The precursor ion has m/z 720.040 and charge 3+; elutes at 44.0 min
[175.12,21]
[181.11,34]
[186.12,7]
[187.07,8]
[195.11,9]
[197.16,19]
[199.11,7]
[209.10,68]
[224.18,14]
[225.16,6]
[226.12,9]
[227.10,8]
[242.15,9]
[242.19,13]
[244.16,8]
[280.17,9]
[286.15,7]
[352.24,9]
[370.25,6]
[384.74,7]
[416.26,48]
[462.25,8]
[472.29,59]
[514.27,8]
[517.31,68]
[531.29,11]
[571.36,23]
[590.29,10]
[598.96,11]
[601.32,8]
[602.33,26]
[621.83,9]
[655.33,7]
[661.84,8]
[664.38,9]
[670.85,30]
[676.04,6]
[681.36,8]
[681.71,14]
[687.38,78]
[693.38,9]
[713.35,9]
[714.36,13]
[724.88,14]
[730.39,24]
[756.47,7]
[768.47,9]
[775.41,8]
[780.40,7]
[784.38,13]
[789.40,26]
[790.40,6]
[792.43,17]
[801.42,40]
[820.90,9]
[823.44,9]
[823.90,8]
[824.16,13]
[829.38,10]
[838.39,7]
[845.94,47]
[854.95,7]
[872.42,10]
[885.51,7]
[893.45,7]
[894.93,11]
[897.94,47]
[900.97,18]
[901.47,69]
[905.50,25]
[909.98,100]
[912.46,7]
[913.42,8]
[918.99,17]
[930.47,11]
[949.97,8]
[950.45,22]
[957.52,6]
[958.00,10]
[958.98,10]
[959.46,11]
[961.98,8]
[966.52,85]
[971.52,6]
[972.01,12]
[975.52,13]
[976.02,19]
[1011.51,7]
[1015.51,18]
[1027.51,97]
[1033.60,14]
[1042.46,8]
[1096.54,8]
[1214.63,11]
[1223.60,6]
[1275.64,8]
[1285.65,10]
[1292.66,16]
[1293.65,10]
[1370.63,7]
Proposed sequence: KLQLERPVS[Phospho]PEAQADLQR
P(correct): 99%
Not ruled out: none
Modifications: phosphorylation on S9; Chemical formula: C89H153N28O32P; Calculated mass: 2157.0943 Da; Share of listed intensity explained: 55%; Backbone bonds with an ion: 13 of 17; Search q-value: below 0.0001; Measured neutral mass: 2157.098 Da
Fragment annotation:
ion	m/z
y16-H3PO4(2+)	909.98
y9	1027.51
y17-H3PO4(2+)	966.52
parent-H3PO4(3+)	687.38
b9-H3PO4(2+)	517.31
y3	416.26
y15-H3PO4(2+)	845.94
y7	801.42
b11-NH3(2+)	670.85
y14-H3PO4(2+)	789.40
y5	602.33
y6	730.39
y16-NH3(2+)	950.45
y1	175.12
y17(2+)	1015.51
y12-H3PO4	1292.66
y13-H3PO4(2+)	724.88
b9-H3PO4	1033.60
b2-H2O	224.18
y7-NH3	784.38
parent-NH3(3+)	714.36
b2	242.19
y4	531.29
y15(2+)	894.93
y8	930.47
y14-H2O(2+)	829.38
y16(2+)	958.98
b3-H2O	352.24
LQ internal	242.15
y6-NH3	713.35
b6	768.47
AD internal	187.07
y9(2+)	514.27
PE internal	227.10
y10-H3PO4	1096.54
y16-H2O(2+)	949.97
y8-H2O	912.46
y2-NH3	286.15
PE-CO internal	199.11
y14(2+)	838.39
b6(2+)	384.74
b2-NH3	225.16
b3	370.25

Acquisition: The sample was prepared from Mus musculus. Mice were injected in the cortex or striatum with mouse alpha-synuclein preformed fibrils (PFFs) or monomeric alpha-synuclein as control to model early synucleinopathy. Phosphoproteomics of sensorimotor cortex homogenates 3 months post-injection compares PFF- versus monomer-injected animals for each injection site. Experimental condition: strain: C57; material: sensorimotor cortex homogenate; treatment: alpha-synuclein preformed fibrils; time: 3 months post-injection; extract: phosphopeptide enrichment (PolyMAC). Digestion of the proteins employed trypsin. MS instrument: Orbitrap Fusion Lumos | fragmentation: HCD.